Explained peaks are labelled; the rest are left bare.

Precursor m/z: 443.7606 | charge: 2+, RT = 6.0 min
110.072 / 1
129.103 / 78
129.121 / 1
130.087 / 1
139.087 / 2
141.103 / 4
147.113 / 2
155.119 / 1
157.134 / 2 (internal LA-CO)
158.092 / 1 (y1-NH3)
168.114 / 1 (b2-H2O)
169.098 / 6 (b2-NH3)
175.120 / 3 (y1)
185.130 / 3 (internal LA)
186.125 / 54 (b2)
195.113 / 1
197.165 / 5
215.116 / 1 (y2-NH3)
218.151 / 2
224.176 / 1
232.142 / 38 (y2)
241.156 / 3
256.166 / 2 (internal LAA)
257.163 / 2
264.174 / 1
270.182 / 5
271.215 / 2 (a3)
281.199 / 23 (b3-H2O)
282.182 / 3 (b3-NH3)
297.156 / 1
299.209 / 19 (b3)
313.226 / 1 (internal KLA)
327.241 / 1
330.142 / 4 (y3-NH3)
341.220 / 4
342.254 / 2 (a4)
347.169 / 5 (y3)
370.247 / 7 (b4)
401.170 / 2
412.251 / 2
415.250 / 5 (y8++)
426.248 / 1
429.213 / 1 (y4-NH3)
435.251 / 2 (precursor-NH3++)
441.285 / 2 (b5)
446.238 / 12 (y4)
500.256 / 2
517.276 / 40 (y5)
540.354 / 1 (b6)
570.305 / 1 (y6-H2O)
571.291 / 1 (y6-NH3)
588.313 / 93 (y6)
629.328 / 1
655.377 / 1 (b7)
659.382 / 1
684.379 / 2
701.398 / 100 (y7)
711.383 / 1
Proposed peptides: {"GKLAAVDGR": "99%"}
Formula: C37H67N13O12 | Error: +3.9 ppm | Backbone bonds with an ion: 8 of 8 | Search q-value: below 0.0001 | Protein: Single-stranded DNA-binding protein (DEACI_0417, A0A8S0W6F2) | Residues the ladder does not order: none

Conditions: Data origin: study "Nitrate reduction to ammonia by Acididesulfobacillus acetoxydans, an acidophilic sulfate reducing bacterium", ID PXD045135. Sample source (organism): Acididesulfobacillus acetoxydans. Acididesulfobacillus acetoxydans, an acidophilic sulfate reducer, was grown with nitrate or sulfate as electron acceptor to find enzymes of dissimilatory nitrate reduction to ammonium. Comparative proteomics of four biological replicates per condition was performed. Recorded for this sample: strain: DSM 29876; material: cells; medium: anoxic basal medium with glycerol and yeast extract; time: mid-exponential phase; treatment: nitrate as electron acceptor (20 mM nitrate). Digestion enzyme: trypsin. Run on Orbitrap Exploris 480, fragmented with HCD.